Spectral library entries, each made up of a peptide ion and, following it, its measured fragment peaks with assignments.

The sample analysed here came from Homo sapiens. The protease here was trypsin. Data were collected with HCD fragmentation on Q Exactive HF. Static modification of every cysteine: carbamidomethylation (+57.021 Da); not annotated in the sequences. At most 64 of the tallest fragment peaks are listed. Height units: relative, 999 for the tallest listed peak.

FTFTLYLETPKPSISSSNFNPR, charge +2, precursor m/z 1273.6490
120.081 125 immonium F
126.055 89
129.102 89
136.075 97 immonium Y
138.055 453
141.567 46
158.965 51
159.092 43
167.034 51
168.065 241
175.119 79 y1
186.075 124
204.086 354
215.138 46 TL internal
221.128 71 a2
226.155 120 PK internal
231.113 96 b2-H2O
249.123 132 b2
255.145 55 y2-NH3
272.171 116 y2
274.091 196
277.155 55 LY internal
292.100 53
332.160 91 TFT-H2O internal
344.197 67
350.170 54 TFT internal
366.138 135
378.180 69 b3-H2O
427.233 48
445.243 108
479.227 158 b4-H2O
497.235 117 b4
507.258 47
574.300 81
582.327 55 a5
590.297 42
592.312 148 b5-H2O
608.306 71
610.323 78 b5
626.318 56
721.391 51
737.358 59
755.373 132 b6-H2O
766.393 48 y14^2
773.382 83 b6
821.394 55 y7
868.453 66 b7-H2O
887.462 63 y16^2
908.419 126 y8
968.992 65 y17^2
969.492 87 y17^2 M+1
1205.589 596 y11
1251.613 53
1264.635 116 prec-H2O^2
1333.686 62 y12
1413.713 57 y13-NH3
1430.736 999 y13
1487.767 67
1531.786 342 y14
1642.806 47 y15-H2O
1643.806 52 y15-NH3
1660.824 286 y15
1773.913 221 y16
1936.977 150 y17
Estimated confidence: secure, 99%